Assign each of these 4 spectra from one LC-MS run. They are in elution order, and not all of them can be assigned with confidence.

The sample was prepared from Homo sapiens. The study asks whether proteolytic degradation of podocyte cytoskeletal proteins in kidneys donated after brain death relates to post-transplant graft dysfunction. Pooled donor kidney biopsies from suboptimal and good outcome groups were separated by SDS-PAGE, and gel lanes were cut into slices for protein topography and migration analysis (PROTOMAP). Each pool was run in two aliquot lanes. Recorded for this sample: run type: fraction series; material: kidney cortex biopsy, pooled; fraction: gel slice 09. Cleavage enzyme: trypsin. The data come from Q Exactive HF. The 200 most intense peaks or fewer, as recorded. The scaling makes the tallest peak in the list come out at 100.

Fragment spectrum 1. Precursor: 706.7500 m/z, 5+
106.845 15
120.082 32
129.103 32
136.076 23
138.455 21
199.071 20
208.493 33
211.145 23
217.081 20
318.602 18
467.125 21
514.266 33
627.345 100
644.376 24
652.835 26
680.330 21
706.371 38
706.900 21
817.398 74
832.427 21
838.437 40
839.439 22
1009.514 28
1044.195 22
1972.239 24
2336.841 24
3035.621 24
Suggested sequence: IREDLPNLESSEETEQINKHFHN[+0.9840]TLEHLR (possible); alternatively IREDLPNLESSEETEQIN[+0.9840]KHFHNTLEHLR (unlikely)
Positional isomers that this scan does not fully resolve.
Annotated peaks (first sequence): imm F (120.082), internal-ES-H2O (199.071), internal-LP (211.145), internal-ES (217.081), b4+ (514.266), b5+ (627.345), y10++ (652.835), y20+++ (817.398), b7+ (838.437), b7+ isotope (839.439), y16++ (1009.514)

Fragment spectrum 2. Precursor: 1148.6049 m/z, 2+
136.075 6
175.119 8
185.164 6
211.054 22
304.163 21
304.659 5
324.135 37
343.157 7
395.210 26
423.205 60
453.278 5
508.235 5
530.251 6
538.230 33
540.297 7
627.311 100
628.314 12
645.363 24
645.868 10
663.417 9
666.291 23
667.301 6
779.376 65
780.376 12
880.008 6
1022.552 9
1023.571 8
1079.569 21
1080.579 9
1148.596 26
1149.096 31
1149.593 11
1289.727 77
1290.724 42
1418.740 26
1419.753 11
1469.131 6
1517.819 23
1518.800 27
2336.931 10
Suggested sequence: unidentified

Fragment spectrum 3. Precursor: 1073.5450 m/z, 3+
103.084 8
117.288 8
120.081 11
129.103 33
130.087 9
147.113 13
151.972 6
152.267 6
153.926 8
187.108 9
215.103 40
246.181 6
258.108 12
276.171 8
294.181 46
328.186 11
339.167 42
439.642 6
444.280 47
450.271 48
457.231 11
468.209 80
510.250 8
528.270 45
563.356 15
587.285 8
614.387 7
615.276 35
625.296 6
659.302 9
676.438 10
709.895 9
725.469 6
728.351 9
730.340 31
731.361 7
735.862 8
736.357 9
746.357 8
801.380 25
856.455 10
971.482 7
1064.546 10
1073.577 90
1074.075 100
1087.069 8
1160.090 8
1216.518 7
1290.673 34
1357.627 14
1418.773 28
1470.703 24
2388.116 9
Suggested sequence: [+42.0106]-TAIEAMAAVFGGTQSLHTNSFDEALGLPTVK (possible)
Annotated peaks: imm F (120.081), y1-H2O+ (129.103), y1-NH3+ (130.087), y1+ (147.113), a2+ (187.108), b2+ (215.103), y2+ (246.181), b3+ (328.186), y4+ (444.280), b4+ (457.231), b5-H2O+ (510.250), b5+ (528.270), y6+ (614.387), b6+ (659.302), b7+ (730.340), b8+ (801.380), y22++ (1160.090)

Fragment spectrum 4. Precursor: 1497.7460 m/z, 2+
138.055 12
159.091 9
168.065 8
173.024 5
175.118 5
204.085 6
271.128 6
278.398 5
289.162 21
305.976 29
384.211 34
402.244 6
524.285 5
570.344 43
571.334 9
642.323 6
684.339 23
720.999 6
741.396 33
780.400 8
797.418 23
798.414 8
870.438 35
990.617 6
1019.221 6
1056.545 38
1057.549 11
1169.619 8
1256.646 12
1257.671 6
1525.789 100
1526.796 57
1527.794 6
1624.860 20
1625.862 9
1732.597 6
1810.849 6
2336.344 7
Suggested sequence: [+42.0106]-LDLWNLNNDTEVPTASISVEGNPALNR (probable)
Annotated peaks: imm W (159.091), y1+ (175.118), b2+ (271.128), y2+ (289.162), b3+ (384.211), y3+ (402.244), b5+ (684.339), y7+ (741.396), b6-NH3+ (780.400), b6+ (797.418), y8+ (870.438), y10+ (1056.545), y10+ isotope (1057.549), y11+ (1169.619), y12+ (1256.646), y15+ (1525.789), y15+ isotope (1526.796), y15+ 2nd isotope (1527.794), y16+ (1624.860), y16+ isotope (1625.862)